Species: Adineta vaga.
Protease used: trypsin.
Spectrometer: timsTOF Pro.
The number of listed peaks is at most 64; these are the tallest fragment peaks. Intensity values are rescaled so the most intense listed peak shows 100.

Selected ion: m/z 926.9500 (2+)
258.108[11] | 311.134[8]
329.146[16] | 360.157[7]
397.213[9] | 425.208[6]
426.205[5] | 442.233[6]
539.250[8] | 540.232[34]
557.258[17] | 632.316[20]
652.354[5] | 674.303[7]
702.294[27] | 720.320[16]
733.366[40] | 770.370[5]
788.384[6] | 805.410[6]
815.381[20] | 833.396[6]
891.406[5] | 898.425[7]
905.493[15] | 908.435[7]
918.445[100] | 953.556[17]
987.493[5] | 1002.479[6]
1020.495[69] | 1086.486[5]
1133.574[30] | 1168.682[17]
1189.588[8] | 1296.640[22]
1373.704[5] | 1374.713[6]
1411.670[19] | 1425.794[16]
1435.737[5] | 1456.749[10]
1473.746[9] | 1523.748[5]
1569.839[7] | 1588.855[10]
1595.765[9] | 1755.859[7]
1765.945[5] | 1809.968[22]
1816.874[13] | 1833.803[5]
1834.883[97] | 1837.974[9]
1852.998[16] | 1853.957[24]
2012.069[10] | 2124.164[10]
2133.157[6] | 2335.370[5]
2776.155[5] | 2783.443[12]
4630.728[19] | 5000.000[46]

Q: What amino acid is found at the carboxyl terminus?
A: Arginine, symbol R.

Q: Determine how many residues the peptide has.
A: 14 residues long.

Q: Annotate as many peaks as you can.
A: 632.316 [y(4)]; 733.366 [y(5)]; 1020.495 [y(7)]; 1133.574 [y(8)]; 1296.640 [y(9)]; 1411.670 [y(10)]; 258.108 [b(2)]; 329.146 [b(3)]; 442.233 [b(4)]; 557.258 [b(5)]; 720.320 [b(6)]; 833.396 [b(7)]; 1002.479 [y(7)-H2O]; 311.134 [b(3)-H2O]; 425.208 [b(4)-NH3]; 539.250 [b(5)-H2O]; 540.232 [b(5)-NH3]; 805.410 [a(7)]; 918.445 [precursor-NH3++]

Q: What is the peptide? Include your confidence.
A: QEALDYLTWTYFFR (secure, 99%)

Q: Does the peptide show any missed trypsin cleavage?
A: There are none.